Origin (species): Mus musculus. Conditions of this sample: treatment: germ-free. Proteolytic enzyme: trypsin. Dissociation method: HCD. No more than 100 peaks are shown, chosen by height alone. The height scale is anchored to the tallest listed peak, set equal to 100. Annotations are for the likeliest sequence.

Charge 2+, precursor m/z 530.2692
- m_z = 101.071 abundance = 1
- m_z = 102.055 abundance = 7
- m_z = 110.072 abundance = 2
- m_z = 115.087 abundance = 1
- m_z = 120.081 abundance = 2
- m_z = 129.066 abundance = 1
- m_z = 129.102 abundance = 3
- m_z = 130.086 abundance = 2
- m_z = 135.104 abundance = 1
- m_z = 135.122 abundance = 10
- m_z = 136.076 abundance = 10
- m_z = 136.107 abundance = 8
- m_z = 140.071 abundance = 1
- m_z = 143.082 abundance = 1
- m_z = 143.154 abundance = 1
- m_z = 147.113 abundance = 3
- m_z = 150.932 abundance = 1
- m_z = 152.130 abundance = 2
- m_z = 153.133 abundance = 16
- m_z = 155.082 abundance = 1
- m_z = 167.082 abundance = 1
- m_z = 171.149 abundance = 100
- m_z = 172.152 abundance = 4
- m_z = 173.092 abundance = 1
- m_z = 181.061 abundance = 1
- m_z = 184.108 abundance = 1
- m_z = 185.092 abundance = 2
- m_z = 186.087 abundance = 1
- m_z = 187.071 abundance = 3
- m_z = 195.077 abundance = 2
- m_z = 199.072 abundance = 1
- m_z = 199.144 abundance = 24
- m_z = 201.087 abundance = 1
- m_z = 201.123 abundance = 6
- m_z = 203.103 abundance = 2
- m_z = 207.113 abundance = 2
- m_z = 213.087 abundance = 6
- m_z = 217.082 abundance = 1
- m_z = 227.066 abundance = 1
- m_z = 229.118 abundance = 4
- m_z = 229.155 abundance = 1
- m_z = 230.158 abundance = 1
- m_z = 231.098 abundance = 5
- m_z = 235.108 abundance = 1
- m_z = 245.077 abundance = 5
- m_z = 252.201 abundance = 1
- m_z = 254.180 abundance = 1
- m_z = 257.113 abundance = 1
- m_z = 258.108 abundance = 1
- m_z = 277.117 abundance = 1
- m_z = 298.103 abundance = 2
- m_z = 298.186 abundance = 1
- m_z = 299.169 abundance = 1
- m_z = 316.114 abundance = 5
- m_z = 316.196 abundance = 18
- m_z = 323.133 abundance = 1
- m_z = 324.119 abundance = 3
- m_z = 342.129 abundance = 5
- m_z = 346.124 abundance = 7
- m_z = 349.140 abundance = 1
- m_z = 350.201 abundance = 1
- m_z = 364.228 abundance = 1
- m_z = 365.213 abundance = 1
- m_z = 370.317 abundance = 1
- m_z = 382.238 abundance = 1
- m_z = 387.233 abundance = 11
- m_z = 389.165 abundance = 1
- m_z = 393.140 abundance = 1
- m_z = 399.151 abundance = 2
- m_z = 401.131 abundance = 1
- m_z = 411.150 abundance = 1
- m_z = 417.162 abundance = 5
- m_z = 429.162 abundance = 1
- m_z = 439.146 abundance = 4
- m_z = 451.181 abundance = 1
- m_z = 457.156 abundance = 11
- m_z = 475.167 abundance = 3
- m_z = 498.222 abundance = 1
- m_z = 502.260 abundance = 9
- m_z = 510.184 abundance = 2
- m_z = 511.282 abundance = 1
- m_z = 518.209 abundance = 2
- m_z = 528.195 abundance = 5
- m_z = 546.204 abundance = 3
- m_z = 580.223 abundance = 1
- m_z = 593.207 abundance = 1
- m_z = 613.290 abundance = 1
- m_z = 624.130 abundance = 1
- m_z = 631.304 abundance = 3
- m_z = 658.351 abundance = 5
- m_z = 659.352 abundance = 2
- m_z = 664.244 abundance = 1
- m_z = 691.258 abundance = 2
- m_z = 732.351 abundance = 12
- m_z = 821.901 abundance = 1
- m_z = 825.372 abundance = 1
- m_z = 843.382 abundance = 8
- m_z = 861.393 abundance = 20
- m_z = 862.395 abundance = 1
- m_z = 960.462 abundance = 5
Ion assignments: 153.13 = y1; 316.20 = y2; 387.23 = y3; 502.26 = y4; 631.30 = y5; 732.35 = y6; 861.39 = y7; 960.46 = y8; 199.14 = b2; 135.12 = y1-H2O; 136.11 = y1-NH3; 298.19 = y2-H2O; 299.17 = y2-NH3; 613.29 = y5-H2O; 843.38 = y7-H2O; 171.15 = a2; 187.07 = int DA; 201.12 = int VE-CO; 203.10 = int ET-CO; 207.11 = int AY-CO; 213.09 = int ET-H2O; 217.08 = int ED-CO; 227.07 = int ED-H2O; 229.12 = int VE; 231.10 = int ET; 235.11 = int AY; 245.08 = int ED; 298.10 = int EDA-H2O; 316.11 = int EDA; 346.12 = int TED; 417.16 = int TEDA; 475.17 = int ETED; 102.06 = imm(E); 136.08 = imm(Y); 172.15 = a2 13C; 862.40 = y7 13C
Call: VVETEDAYK(+6)
ID confidence: 0.99
PTMs: a heavy SILAC label on K9; Chemical formula: C40[13C]6H72N10O18; Bonds covered: 8 of 8; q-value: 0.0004; Precursor neutral mass: 1058.524 Da; Order taken from the database: none